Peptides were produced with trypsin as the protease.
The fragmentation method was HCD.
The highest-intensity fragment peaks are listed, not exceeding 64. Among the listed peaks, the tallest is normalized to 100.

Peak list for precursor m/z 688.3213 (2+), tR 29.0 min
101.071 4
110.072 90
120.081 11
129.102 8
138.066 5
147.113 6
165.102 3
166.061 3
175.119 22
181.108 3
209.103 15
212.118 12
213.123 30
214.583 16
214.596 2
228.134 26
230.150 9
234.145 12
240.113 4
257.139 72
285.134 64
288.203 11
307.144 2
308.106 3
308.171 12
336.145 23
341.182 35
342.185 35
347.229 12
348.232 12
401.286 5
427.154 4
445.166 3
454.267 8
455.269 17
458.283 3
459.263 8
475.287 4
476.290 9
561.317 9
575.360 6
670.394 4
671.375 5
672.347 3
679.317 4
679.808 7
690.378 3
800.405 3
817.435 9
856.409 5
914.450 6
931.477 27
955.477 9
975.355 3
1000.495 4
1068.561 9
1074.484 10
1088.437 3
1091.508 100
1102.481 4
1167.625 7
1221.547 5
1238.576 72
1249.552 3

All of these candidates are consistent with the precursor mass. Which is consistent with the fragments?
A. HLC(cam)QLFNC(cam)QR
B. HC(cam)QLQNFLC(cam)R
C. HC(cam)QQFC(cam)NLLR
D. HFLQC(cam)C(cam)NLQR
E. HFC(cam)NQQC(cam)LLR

Best fit: E
Counting the matched b and y ions gives 2 for A, 2 for B, 6 for C, 4 for D and 12 for E.

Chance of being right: 99%
Peak labels: 175.119 y1, 288.203 y2, 401.286 y3, 561.317 y4, 817.435 y6, 931.477 y7, 1091.508 y8, 1238.576 y9, 285.134 b2, 445.166 b3, 975.355 b7, 1088.437 b8, 672.347 y5-NH3, 800.405 y6-NH3, 914.450 y7-NH3, 1074.484 y8-NH3, 1221.547 y9-NH3, 427.154 b3-H2O, 257.139 a2, 679.317 parent-H2O 2+, 679.808 parent-NH3 2+, 308.106 FC(cam) internal, 101.071 Imm-Q, 110.072 Imm-H, 120.081 Imm-F